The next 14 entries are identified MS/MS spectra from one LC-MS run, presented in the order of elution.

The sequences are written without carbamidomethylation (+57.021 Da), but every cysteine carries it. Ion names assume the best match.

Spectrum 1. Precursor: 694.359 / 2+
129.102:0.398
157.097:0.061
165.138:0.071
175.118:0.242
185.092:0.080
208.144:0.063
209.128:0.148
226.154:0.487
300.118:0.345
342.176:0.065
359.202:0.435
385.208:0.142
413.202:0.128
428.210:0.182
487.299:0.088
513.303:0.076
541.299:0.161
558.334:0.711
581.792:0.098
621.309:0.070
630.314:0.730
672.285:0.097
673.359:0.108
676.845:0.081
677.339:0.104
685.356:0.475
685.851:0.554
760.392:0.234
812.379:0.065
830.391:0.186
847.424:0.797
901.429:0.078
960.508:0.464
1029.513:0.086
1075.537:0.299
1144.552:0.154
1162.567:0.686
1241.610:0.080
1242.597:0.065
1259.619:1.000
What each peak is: 175.118 is y1 +R; 359.202 is y3 +PS; 487.299 is y4 +K; 558.334 is y5 +A; 673.359 is y6 +D; 760.392 is y7 +S; 847.424 is y8 +S; 960.508 is y9 +I; 1075.537 is y10 +D; 1162.567 is y11 +S; 581.792 is y11(2+); 1259.619 is y12 +P; 630.314 is y12(2+); 226.154 is b2 +KP; 428.210 is b4 +SD; 541.299 is b5 +I; 830.391 is b8 +SSD; 901.429 is b9 +A; 1029.513 is b10 +K; 342.176 is y3-NH3; 1144.552 is y11-H2O; 1241.610 is y12-H2O; 1242.597 is y12-NH3; 621.309 is y12-H2O(2+); 208.144 is b2-H2O; 209.128 is b2-NH3; 812.379 is b8-H2O; 513.303 is a5; 685.356 is p-H2O(2+); 685.851 is p-NH3(2+); 157.097 is PS-CO internal; 185.092 is PS internal; 300.118 is PSD internal; 413.202 is PSDI internal
Putative peptide: KPSDISSDAKPSR
Confidence in the match: very strong, 99%
Elemental formula: C57H98N18O22; Cleavages seen: 11 of 12; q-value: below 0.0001; Protein: Papillary Renal Cell carcinoma (Translocation-associated) (Prcc, Q9EQC8); Location: 207-219; Order not shown by the fragments: P11-S12

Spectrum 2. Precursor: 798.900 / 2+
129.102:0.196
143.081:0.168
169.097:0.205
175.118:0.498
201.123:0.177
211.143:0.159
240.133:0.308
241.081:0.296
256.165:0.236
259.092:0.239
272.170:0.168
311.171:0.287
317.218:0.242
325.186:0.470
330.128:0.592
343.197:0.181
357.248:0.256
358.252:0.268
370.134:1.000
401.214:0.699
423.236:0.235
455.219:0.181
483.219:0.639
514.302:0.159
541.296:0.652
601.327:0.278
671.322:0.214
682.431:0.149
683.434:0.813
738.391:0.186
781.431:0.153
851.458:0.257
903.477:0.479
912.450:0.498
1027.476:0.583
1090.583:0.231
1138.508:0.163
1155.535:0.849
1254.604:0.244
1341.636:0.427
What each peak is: 175.118 is y1 +R; 401.214 is y3 +PE; 514.302 is y4 +L; 601.327 is y5 +S; 738.391 is y6 +H; 912.450 is y8 +SS; 1027.476 is y9 +D; 1155.535 is y10 +Q; 1254.604 is y11 +V; 1341.636 is y12 +S; 671.322 is y12(2+); 143.081 is b2 +AA; 256.165 is b3 +L; 343.197 is b4 +S; 1138.508 is y10-NH3; 325.186 is b4-H2O; 201.123 is LS internal; 211.143 is LP internal
Putative peptide: AALSVQDSSHSLPER
Confidence in the match: very strong, 99%
Elemental formula: C66H109N21O25; Cleavages seen: 11 of 14; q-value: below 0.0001; Protein: Ubiquitin carboxyl-terminal hydrolase 42 (Usp42, B2RQC2); Location: 1144-1158; Order not shown by the fragments: P13-E14

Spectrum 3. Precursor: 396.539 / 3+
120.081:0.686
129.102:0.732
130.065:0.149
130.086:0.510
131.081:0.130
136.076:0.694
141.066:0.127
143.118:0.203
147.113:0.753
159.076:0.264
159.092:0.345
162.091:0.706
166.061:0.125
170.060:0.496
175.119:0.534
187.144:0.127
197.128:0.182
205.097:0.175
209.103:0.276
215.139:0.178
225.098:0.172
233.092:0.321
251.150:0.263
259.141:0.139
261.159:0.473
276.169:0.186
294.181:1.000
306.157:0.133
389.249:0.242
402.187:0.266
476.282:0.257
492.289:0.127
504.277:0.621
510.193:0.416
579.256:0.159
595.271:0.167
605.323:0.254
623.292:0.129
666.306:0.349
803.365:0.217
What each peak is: 147.113 is y1 +K; 294.181 is y2 +F; 595.271 is y5 +ADD; 666.306 is y6 +A; 803.365 is y7 +H; 402.187 is y7(2+); 306.157 is y8(3+) +I; 159.076 is b2 +TG; 129.102 is y1-H2O; 130.086 is y1-NH3; 276.169 is y2-H2O; 141.066 is b2-H2O; 131.081 is a2; 120.081 is imm(F)
Putative peptide: TGLIHAADDFK
Confidence in the match: very strong, 99%
Elemental formula: C53H82N14O17; Cleavages seen: 7 of 10; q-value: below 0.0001; Protein: Dynein axonemal heavy chain 2 (Dnah2, P0C6F1); Location: 1182-1192; Order not shown by the fragments: T1-G2, A7-D9

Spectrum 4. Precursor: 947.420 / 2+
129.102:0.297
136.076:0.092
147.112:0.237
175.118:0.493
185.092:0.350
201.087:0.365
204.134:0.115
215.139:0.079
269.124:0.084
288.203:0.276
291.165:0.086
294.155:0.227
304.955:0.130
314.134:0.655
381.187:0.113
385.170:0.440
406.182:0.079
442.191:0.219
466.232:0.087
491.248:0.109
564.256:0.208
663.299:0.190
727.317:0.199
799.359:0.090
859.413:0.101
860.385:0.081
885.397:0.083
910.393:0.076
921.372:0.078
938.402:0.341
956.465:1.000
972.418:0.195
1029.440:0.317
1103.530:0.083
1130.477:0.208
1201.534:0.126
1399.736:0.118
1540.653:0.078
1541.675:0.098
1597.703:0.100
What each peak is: 147.112 is y1 +K; 204.134 is y2 +G; 291.165 is y3 +S; 491.248 is y5 +AE; 859.413 is y9; 956.465 is y10 +P; 1103.530 is y11 +F; 294.155 is b3 +VGH; 381.187 is b4 +S; 129.102 is a2; 136.076 is imm(Y)
Putative peptide: VGHSCSYFPPVGDAESGK
Confidence in the match: very strong, 99%
Elemental formula: C82H120N22O28S; Cleavages seen: 9 of 17; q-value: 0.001; Protein: Rab9 effector protein with kelch motifs (Rabepk, Q8VCH5); Location: 40-57; Order not shown by the fragments: V1-H3, C5-Y7, P10-D13, A14-E15

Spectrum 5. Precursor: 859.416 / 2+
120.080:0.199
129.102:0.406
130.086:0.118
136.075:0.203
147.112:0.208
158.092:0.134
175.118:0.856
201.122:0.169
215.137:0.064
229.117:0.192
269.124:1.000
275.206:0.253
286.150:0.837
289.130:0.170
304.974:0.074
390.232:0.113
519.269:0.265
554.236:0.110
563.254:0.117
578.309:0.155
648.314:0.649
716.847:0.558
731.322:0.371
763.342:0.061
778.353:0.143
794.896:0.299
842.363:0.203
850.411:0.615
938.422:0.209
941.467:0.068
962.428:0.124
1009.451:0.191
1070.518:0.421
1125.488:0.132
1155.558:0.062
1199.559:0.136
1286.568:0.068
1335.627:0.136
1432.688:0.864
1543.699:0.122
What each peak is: 175.118 is y1 +R; 519.269 is y5; 648.314 is y6 +E; 763.342 is y7 +D; 962.428 is y9 +QA; 1125.488 is y10 +Y; 563.254 is y10(2+); 1335.627 is y12 +PL; 1432.688 is y13 +P; 716.847 is y13(2+); 794.896 is y14(2+) +R; 286.150 is b2 +ER; 1070.518 is b9; 1199.559 is b10 +E; 1543.699 is b14; 158.092 is y1-NH3; 289.130 is y2-NH3; 269.124 is b2-NH3; 850.411 is p-H2O(2+); 136.075 is imm(Y)
Putative peptide: ERPPLYQADEAAAMR
Confidence in the match: very strong, 99%
Elemental formula: C73H116N22O24S; Cleavages seen: 9 of 14; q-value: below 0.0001; Protein: Glutamine-rich protein 2 (Qrich2, Q3V2A7); Location: 247-261; Order not shown by the fragments: P4-L5, Q7-A8, A11-M14

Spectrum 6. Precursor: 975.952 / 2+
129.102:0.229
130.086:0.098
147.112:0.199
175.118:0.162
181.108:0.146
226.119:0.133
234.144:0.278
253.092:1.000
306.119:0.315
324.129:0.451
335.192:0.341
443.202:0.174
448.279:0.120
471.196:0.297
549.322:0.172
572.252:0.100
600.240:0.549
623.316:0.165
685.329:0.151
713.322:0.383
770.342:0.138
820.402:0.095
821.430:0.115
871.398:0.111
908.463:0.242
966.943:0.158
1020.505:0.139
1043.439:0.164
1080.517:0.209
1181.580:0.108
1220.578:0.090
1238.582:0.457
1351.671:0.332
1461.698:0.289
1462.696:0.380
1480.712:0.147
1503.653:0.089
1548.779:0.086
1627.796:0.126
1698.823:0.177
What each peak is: 147.112 is y1 +K; 234.144 is y2 +S; 335.192 is y3 +T; 448.279 is y4 +L; 549.322 is y5 +T; 821.430 is y8 +GSQ; 908.463 is y9 +S; 1080.517 is y11 +GD; 1181.580 is y12 +T; 1238.582 is y13 +G; 1351.671 is y14 +L; 1480.712 is y15 +E; 1627.796 is y16 +F; 1698.823 is y17 +A; 253.092 is b2 +HD; 324.129 is b3 +A; 471.196 is b4 +F; 600.240 is b5 +E; 713.322 is b6 +L; 770.342 is b7 +G; 871.398 is b8 +T; 1043.439 is b10 +GD; 1503.653 is b15; 129.102 is y1-H2O; 130.086 is y1-NH3; 1220.578 is y13-H2O; 1462.696 is y15-H2O; 306.119 is b3-H2O; 443.202 is a4; 685.329 is a6; 966.943 is p-H2O(2+)
Putative peptide: HDAFELGTGDSGSQTLTSK
Confidence in the match: very strong, 99%
Elemental formula: C81H127N23O33; Cleavages seen: 14 of 18; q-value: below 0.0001; Protein: Gametogenetin-binding protein 1 (Ggnbp1, Q6K1E7); Location: 98-116; Order not shown by the fragments: H1-D2, G9-D10, G12-Q14

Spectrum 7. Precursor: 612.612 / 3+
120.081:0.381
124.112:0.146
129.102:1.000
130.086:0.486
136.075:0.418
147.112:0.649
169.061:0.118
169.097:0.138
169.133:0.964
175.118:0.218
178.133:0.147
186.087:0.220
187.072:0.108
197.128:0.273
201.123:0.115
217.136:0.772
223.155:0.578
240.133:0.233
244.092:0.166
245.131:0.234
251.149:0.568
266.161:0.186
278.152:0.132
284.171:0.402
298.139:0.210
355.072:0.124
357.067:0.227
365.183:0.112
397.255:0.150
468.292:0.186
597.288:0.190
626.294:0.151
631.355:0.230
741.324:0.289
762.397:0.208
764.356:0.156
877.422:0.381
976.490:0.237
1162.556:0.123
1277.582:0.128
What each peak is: 147.112 is y1 +K; 284.171 is y2 +H; 397.255 is y3 +L; 468.292 is y4 +A; 631.355 is y5 +Y; 762.397 is y6 +M; 877.422 is y7 +D; 976.490 is y8 +V; 1162.556 is y10 +GE; 1277.582 is y11 +D; 245.131 is b2 +IM; 129.102 is y1-H2O; 130.086 is y1-NH3; 266.161 is y2-H2O; 217.136 is a2; 136.075 is imm(Y)
Putative peptide: IMANEDGEVDMYALHK
Confidence in the match: very strong, 99%
Elemental formula: C78H122N20O27S2; Cleavages seen: 11 of 15; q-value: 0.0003; Protein: Calpain-11 (Capn11, Q6J756); Location: 554-569; Order not shown by the fragments: I1-M2, A3-E5, G7-E8

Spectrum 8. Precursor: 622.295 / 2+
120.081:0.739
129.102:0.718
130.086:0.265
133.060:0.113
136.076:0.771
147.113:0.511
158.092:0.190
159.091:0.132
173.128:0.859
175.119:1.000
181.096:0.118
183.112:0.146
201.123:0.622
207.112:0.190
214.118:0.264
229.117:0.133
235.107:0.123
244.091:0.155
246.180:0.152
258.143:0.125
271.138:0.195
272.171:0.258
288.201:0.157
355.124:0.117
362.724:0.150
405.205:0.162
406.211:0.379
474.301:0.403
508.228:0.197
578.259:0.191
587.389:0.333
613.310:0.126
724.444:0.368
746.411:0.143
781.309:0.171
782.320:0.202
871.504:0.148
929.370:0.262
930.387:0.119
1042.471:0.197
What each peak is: 147.113 is y1 +K; 246.180 is y2 +V; 201.123 is b2 +LS; 129.102 is y1-H2O; 130.086 is y1-NH3; 183.112 is b2-H2O; 173.128 is a2; 120.081 is imm(F)
Putative peptide: LSSFESMTDVK
Confidence in the match: strong, 90%
Elemental formula: C53H86N12O20S; Cleavages seen: 3 of 10; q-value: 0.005; Order not shown by the fragments: L1-S2, S3-D9

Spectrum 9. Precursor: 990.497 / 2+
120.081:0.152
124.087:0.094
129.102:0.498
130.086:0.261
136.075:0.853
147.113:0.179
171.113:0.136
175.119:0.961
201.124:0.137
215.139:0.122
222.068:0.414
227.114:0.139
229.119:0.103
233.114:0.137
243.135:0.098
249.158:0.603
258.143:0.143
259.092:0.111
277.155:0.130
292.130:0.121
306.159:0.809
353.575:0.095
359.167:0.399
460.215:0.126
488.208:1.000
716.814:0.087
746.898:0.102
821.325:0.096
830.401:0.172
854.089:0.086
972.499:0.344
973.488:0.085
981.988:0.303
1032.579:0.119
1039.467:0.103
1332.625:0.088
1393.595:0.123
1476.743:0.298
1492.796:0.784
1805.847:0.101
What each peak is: 175.119 is y1 +R; 1032.579 is y8; 1492.796 is y12; 746.898 is y12(2+); 359.167 is b3 +SRD; 488.208 is b4 +E; 716.814 is b12(2+); 1805.847 is b15 +FIL; 227.114 is b2-NH3; 460.215 is a4; 981.988 is p-NH3(2+); 120.081 is imm(F)
Putative peptide: SRDEPPHELENQFILR
Confidence in the match: strong, 90%
Elemental formula: C86H134N26O28; Cleavages seen: 5 of 15; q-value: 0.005; Protein: Taf7l2 (Taf7l2, Q3V063); Location: 4-19; Order not shown by the fragments: S1-D3, P5-E8, L9-Q12, F13-L15

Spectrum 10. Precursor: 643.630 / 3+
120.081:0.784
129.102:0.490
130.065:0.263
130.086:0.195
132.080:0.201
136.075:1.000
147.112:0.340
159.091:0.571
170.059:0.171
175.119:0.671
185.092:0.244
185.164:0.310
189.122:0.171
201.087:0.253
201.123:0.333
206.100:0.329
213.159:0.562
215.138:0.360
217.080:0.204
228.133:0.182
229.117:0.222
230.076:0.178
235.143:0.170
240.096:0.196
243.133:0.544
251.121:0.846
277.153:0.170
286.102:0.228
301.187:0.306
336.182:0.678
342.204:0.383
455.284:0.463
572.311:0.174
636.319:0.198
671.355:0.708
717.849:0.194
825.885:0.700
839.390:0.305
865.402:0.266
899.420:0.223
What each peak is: 175.119 is y1 +R; 671.355 is y5; 336.182 is y5(2+); 636.319 is y11(2+); 717.849 is y12(2+) +Y; 825.885 is y14(2+) +SE; 899.420 is y15(2+) +F; 251.121 is a2; 201.087 is AE internal; 215.138 is IT internal; 217.080 is SE internal; 243.133 is EI internal; 120.081 is imm(F); 136.075 is imm(Y)
Putative peptide: MFSEYAAEITDPENRR
Confidence in the match: strong, 90%
Elemental formula: C82H125N23O29S; Cleavages seen: 6 of 15; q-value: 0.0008; Protein: Protein kintoun (Dnaaf2, Q8BPI1); Location: 35-50; Order not shown by the fragments: S3-E4, A6-D11, P12-R15

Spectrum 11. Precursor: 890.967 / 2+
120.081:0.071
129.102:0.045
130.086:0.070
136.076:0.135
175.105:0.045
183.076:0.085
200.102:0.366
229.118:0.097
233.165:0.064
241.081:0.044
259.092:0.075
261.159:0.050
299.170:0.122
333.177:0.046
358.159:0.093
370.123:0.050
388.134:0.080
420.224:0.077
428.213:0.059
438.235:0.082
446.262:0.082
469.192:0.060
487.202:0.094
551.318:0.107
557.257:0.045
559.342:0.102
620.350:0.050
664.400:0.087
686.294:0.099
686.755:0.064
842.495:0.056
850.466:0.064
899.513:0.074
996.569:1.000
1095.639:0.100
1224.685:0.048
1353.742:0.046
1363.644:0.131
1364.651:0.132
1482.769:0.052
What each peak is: 333.177 is y3 +GEK; 446.262 is y4 +L; 559.342 is y5 +I; 842.495 is y8 +PSV; 899.513 is y9 +G; 996.569 is y10 +P; 1095.639 is y11 +V; 1224.685 is y12 +E; 1353.742 is y13 +E; 1482.769 is y14 +E; 200.102 is b2 +AQ; 299.170 is b3 +V; 428.213 is b4 +E; 557.257 is b5 +E; 686.294 is b6 +E; 129.102 is y1-H2O; 130.086 is y1-NH3; 183.076 is b2-NH3; 229.118 is VE internal; 241.081 is EE-H2O internal; 259.092 is EE internal; 358.159 is VEE internal; 370.123 is EEE-H2O internal; 388.134 is EEE internal; 438.235 is PGPSV internal; 487.202 is VEEE internal; 551.318 is PGPSVI internal
Putative peptide: AQVEEEVPGPSVILGEK
Confidence in the match: very strong, 99%
Elemental formula: C78H129N19O28; Cleavages seen: 11 of 16; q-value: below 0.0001; Protein: Mediator of DNA damage checkpoint protein 1 (Mdc1, Q5PSV9); Location: 513-529; Order not shown by the fragments: A1-Q2, P10-V12, G15-K17

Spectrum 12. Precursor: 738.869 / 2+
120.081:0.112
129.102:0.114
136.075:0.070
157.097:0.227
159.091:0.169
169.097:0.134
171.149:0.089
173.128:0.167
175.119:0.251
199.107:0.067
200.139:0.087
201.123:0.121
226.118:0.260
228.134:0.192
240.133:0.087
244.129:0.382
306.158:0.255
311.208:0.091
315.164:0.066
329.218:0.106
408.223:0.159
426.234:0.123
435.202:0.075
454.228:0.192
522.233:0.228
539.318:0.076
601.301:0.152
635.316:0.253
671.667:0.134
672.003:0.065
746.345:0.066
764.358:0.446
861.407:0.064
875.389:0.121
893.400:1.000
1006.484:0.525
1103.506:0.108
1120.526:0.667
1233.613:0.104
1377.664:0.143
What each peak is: 893.400 is y7; 1006.484 is y8 +L; 200.139 is b2 +KA; 129.102 is y1-H2O; 244.129 is y2-H2O; 875.389 is y7-H2O; 454.228 is b5-NH3
Putative peptide: KAPSSLIDDCKDK
Confidence in the match: strong, 90%
Elemental formula: C61H105N17O23S; Cleavages seen: 3 of 12; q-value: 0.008; Protein: TBC1 domain family member 4 (Tbc1d4, Q8BYJ6); Location: 216-228; Order not shown by the fragments: K1-A2, P3-S5, I7-K13

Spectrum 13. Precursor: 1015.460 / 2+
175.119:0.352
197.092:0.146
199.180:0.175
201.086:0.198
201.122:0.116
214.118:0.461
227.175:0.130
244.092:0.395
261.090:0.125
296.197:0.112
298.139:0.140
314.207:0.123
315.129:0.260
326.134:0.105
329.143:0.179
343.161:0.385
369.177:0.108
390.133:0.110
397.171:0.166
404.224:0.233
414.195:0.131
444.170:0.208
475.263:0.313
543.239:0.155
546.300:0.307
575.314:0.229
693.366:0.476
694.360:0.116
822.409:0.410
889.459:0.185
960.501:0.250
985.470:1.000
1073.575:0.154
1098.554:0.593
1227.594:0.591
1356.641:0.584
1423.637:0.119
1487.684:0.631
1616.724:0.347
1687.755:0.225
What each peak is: 175.119 is y1 +R; 404.224 is y3 +TQ; 475.263 is y4 +A; 546.300 is y5 +A; 693.366 is y6 +F; 822.409 is y7 +E; 985.470 is y8 +Y; 1098.554 is y9 +I; 1227.594 is y10 +E; 1356.641 is y11 +E; 1487.684 is y12 +M; 1616.724 is y13 +E; 1687.755 is y14 +A; 214.118 is b2 +VN; 343.161 is b3 +E; 414.195 is b4 +A; 543.239 is b5 +E; 197.092 is b2-NH3; 326.134 is b3-NH3; 397.171 is b4-NH3; 201.086 is EA internal; 244.092 is NE internal; 261.090 is EM internal; 315.129 is NEA internal; 390.133 is EME internal; 444.170 is NEAE internal
Putative peptide: VNEAEMEEIYEFAATQR
Confidence in the match: very strong, 99%
Elemental formula: C87H132N22O32S; Cleavages seen: 14 of 16; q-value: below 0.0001; Protein: Structure-specific endonuclease subunit SLX4 (Slx4, Q6P1D7); Location: 660-676; Order not shown by the fragments: V1-N2, T15-Q16
Probably mixed in: LISLTDENALAGNEELTVK/2 at m/z 1015.53, with 227.175 is b2; 314.207 is b3; 889.459 is y8; 960.501 is y9; 1073.575 is y10

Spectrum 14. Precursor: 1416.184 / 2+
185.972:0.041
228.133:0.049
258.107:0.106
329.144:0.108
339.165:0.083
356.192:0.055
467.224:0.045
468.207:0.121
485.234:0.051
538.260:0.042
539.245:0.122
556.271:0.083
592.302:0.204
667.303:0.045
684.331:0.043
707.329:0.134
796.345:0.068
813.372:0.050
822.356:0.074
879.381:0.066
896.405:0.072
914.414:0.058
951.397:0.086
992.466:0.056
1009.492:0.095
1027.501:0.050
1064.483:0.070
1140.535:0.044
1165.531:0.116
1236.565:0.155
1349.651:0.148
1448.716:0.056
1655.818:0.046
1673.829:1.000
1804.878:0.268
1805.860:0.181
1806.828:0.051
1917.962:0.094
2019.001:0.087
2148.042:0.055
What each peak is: 592.302 is y5; 707.329 is y6 +D; 822.356 is y7 +D; 951.397 is y8 +E; 1064.483 is y9 +L; 1165.531 is y10 +T; 1236.565 is y11 +A; 1349.651 is y12 +L; 1448.716 is y13 +V; 1673.829 is y15 +PQ; 1804.878 is y16 +M; 1917.962 is y17 +L; 2019.001 is y18 +T; 2148.042 is y19 +E; 228.133 is b2 +QV; 356.192 is b3 +Q; 485.234 is b4 +E; 556.271 is b5 +A; 684.331 is b6 +Q; 813.372 is b7 +E; 914.414 is b8 +T; 1027.501 is b9 +L; 1655.818 is y15-H2O; 339.165 is b3-NH3; 467.224 is b4-H2O; 468.207 is b4-NH3; 538.260 is b5-H2O; 539.245 is b5-NH3; 667.303 is b6-NH3; 796.345 is b7-NH3; 896.405 is b8-H2O; 1009.492 is b9-H2O; 1140.535 is b10-H2O; 258.107 is QE internal; 329.144 is QEA internal
Putative peptide: QVQEAQETLMPQVLATLEDDSQTTR
Confidence in the match: very strong, 99%
Elemental formula: C117H195N33O46S; Cleavages seen: 18 of 24; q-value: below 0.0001; Protein: Dynein axonemal assembly factor 5 (Dnaaf5, B9EJR8); Location: 692-716; Order not shown by the fragments: Q1-V2, P11-Q12, S21-R25

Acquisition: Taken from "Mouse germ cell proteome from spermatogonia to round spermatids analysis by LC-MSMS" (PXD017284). Material from Mus musculus was analysed. Proteomic profiling of mouse male germ cells isolated at nine sub-stages of spermatogenesis, from spermatogonia through meiosis to round spermatids. Each sample's peptides were split into five high-pH fractions and each fraction was analysed three times. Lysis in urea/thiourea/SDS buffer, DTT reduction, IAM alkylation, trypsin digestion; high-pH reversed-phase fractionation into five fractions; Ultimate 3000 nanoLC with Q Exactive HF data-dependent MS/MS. Digestion enzyme: trypsin. Spectra were acquired by HCD fragmentation; the instrument was Q Exactive HF.